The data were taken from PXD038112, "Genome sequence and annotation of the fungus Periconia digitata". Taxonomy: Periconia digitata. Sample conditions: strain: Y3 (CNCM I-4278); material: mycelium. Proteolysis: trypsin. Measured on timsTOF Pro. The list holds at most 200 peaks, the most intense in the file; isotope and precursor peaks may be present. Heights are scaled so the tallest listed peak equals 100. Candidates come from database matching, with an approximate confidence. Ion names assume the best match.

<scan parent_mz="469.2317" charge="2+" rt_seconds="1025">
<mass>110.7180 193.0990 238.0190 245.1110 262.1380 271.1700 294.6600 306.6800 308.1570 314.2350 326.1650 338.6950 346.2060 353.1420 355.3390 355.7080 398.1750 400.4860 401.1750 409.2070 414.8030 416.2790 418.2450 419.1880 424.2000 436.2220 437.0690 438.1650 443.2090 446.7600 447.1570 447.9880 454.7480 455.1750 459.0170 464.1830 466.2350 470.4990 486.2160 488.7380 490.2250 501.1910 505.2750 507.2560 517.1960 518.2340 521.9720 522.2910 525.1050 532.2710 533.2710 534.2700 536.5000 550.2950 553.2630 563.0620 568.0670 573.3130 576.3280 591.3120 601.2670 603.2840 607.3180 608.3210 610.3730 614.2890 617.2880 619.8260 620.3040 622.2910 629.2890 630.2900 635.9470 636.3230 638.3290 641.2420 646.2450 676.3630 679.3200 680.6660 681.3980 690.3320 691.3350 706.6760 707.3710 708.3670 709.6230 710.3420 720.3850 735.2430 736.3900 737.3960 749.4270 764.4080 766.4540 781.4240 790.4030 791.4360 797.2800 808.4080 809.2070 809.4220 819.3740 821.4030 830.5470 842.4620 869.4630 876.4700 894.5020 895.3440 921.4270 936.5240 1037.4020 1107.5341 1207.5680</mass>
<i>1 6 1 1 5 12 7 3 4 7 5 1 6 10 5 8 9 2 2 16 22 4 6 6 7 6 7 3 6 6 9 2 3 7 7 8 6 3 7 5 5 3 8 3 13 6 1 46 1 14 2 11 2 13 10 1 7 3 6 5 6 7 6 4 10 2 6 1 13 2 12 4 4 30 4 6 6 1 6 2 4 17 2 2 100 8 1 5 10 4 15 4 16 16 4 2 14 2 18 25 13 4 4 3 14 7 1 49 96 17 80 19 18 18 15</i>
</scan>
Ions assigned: 262.1380 is y2 +DK | 409.2070 is y3 +F | 522.2910 is y4 +L | 636.3230 is y5 +N | 707.3710 is y6 +A | 808.4080 is y7 +T | 245.1110 is y2-NH3 | 690.3320 is y6-NH3 | 790.4030 is y7-H2O | 490.2250 is int NLFD | 691.3350 is y6-NH3+i
Sequence: ETANLFDK
Confidence: 0.99
PTMs: none
Matched intensity: 23%
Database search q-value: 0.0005
Measured neutral mass: 936.449 Da
Residues whose order the peaks leave open: D7-K8